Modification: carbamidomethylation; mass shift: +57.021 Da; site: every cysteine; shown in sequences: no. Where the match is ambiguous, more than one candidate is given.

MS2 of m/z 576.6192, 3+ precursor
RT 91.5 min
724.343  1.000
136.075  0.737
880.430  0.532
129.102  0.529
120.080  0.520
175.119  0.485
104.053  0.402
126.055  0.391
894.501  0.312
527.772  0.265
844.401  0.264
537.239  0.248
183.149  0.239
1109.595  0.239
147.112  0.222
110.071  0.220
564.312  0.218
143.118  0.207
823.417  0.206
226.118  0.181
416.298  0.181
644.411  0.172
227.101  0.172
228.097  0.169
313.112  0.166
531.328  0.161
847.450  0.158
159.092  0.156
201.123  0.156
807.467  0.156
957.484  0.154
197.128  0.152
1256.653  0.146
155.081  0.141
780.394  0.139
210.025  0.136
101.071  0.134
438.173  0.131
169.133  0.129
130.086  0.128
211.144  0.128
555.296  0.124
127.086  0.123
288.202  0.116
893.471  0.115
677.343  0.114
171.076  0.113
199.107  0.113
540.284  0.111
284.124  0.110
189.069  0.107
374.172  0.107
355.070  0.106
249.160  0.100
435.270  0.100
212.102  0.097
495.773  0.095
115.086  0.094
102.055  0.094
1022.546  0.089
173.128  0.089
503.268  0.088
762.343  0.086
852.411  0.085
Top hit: MGGPEFSQSYLDKLR, probability 99%
Error: +0.5 ppm; Matched intensity: 35%; Neutral mass: 1726.836 Da; Order taken from the database: M1-G2, G3-E5
Fragment assignments: 136.08 (Y immonium), 120.08 (F immonium), 175.12 (y(1)), 104.05 (M immonium), 894.50 (y(7)), 1109.60 (y(9)), 416.30 (y(3)), 644.41 (y(5)), 531.33 (y(4)), 807.47 (y(6)), 1256.65 (y(10)), 101.07 (Q immonium), 555.30 (y(9)(2+)), 288.20 (y(2)), 284.12 (int GPE), 189.07 (b(2)), 374.17 (int PEF), 212.10 (int GGP), 102.06 (E immonium), 1022.55 (y(8)), 503.27 (y(8)-NH3(2+))
Another precursor seems to contribute: DGTGVCEFLR/2 at m/z 577.27, with 435.27 (y(3)), 564.31 (y(4)), 724.34 (y(5)), 823.42 (y(6)), 880.43 (y(7))

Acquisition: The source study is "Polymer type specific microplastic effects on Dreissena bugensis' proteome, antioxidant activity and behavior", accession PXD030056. Organism of origin: Dreissena rostriformis bugensis. Recorded for this sample: material: digestive gland. Proteolytic enzyme: trypsin. Acquisition instrument: Q Exactive HF-X.